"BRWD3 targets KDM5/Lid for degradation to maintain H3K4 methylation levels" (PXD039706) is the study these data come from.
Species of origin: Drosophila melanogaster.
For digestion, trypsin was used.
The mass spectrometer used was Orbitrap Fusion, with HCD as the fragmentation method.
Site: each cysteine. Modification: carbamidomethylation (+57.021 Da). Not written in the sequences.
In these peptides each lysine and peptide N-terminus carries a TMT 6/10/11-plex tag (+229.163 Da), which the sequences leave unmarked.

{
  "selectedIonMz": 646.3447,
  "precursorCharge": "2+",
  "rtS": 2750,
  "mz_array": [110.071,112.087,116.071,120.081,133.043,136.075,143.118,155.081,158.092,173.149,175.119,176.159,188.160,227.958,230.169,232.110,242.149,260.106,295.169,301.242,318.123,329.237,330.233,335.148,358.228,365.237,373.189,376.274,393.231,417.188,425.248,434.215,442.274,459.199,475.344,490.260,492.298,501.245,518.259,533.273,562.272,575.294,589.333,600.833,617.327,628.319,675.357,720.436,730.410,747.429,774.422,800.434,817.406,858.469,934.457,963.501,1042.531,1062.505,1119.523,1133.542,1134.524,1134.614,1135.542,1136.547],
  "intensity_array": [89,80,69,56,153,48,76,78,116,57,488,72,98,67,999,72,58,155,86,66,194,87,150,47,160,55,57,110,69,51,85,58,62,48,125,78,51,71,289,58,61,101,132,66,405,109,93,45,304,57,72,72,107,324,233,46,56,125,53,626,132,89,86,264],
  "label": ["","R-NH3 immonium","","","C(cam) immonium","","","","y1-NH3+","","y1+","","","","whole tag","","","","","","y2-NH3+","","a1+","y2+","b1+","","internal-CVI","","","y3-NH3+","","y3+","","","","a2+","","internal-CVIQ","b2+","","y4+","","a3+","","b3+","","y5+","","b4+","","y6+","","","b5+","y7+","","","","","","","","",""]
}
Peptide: QCVIQVCR, confident
Calculated monoisotopic mass: 1290.6740 Da
Intensity explained: 54%
Protein: Dusky-like, isoform A (dyl, Q9VZE0)
Precursor neutral mass: 1290.675 Da
Peptide ends: one end was not made by the enzyme
Stretches of unproven order: none